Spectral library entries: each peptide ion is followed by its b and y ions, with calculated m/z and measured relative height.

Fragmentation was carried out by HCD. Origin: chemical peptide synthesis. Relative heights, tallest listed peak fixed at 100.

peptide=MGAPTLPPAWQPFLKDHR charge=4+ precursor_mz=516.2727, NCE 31
175.119 <18> (y1)
189.069 <5> (b2)
260.106 <11> (b3)
278.154 <3> (y4^2+)
312.178 <100> (y2)
427.205 <8> (y3)
456.756 <13> (y7^2+)
458.207 <14> (b5)
465.582 <23> (y11^3+)
497.933 <86> (y12^3+)
520.785 <3> (y8^2+)
555.300 <11> (y4)
571.291 <28> (b6)
613.825 <14> (y9^2+)
649.344 <15> (y10^2+)
668.384 <10> (y5)
697.870 <80> (y11^2+)
746.396 <53> (y12^2+)
815.452 <4> (y6)
912.505 <57> (y7)
937.507 <4> (y16^2+)
1040.564 <7> (y8)
1226.643 <4> (y9)

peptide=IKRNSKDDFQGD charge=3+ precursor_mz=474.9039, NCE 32
134.045 <100> (y1)
191.066 <59> (y2)
242.186 <3> (b2)
319.125 <2> (y3)
364.232 <9> (b6^2+)
398.287 <4> (b3)
421.746 <10> (b7^2+)
479.259 <47> (b8^2+)
512.330 <2> (b4)
552.793 <60> (b9^2+)
616.823 <21> (b10^2+)
645.333 <7> (b11^2+)
655.310 <4> (y11^2+)
727.457 <6> (b6)
842.484 <7> (b7)
957.511 <8> (b8)

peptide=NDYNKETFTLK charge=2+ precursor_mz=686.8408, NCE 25
147.113 <47> (y1)
230.077 <50> (b2)
260.197 <33> (y2)
361.245 <21> (y3)
393.140 <35> (b3)
433.753 <1> (y7^2+)
490.774 <10> (y8^2+)
507.183 <13> (b4)
508.313 <14> (y4)
557.246 <9> (b9^2+)
572.306 <100> (y9^2+)
609.361 <30> (y5)
629.819 <48> (y10^2+)
738.403 <51> (y6)
764.321 <14> (b6)
865.369 <8> (b7)
866.498 <30> (y7)
980.541 <52> (y8)
1012.437 <10> (b8)
1113.485 <15> (b9)
1143.604 <22> (y9)
1226.569 <13> (b10)
1258.631 <1> (y10)

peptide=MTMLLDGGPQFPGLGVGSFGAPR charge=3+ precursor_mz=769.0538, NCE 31
175.119 <17> (y1)
233.095 <15> (b2)
272.172 <14> (y2)
343.209 <12> (y3)
346.180 <7> (y7^2+)
364.136 <15> (b3)
400.230 <28> (y4)
477.220 <9> (b4)
547.299 <16> (y5)
557.804 <47> (y12^2+)
590.304 <9> (b5)
634.331 <21> (y6)
691.352 <100> (y7)
705.331 <7> (b6)
790.421 <26> (y8)
847.442 <76> (y9)
960.526 <9> (y10)
1017.548 <24> (y11)
1114.600 <88> (y12)
1191.554 <8> (b11)
1261.669 <9> (y13)

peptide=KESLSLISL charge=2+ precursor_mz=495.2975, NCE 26
132.102 <25> (y1)
219.134 <100> (y2)
258.145 <2> (b2)
329.692 <1> (b6^2+)
332.218 <4> (y3)
345.177 <1> (b3)
386.234 <3> (b7^2+)
429.750 <11> (b8^2+)
445.302 <1> (y4)
458.261 <5> (b4)
532.334 <1> (y5)
545.293 <6> (b5)
658.377 <54> (b6)
771.461 <80> (b7)
858.493 <21> (b8)

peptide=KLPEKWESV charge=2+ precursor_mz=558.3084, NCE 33
118.086 <4> (y1)
205.118 <11> (y2)
242.186 <21> (b2)
437.719 <34> (y7^2+)
456.253 <1> (b7^2+)
468.282 <4> (b4)
494.261 <1> (y8^2+)
499.769 <1> (b8^2+)
520.240 <3> (y4)
596.377 <2> (b5)
648.335 <17> (y5)
777.378 <7> (y6)
782.456 <1> (b6)
874.430 <100> (y7)
911.499 <3> (b7)
987.515 <10> (y8)
998.531 <1> (b8)

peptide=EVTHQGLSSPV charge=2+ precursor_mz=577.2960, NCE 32
118.086 <1> (y1)
215.139 <100> (y2)
229.118 <1> (b2)
302.171 <7> (y3)
330.166 <1> (b3)
426.714 <1> (b8^2+)
467.225 <6> (b4)
595.283 <10> (b5)
652.305 <8> (b6)
765.389 <13> (b7)
824.426 <1> (y8)
852.421 <4> (b8)
925.474 <1> (y9)
939.453 <7> (b9)

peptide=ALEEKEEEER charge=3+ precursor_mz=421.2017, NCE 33
175.119 <100> (y1)
185.128 <19> (b2)
304.162 <48> (y2)
410.196 <44> (y6^2+)
433.204 <28> (y3)
539.238 <22> (y8^2+)
544.243 <10> (b9^2+)
562.247 <53> (y4)
595.780 <14> (y9^2+)
691.289 <99> (y5)
819.384 <26> (y6)
948.427 <17> (y7)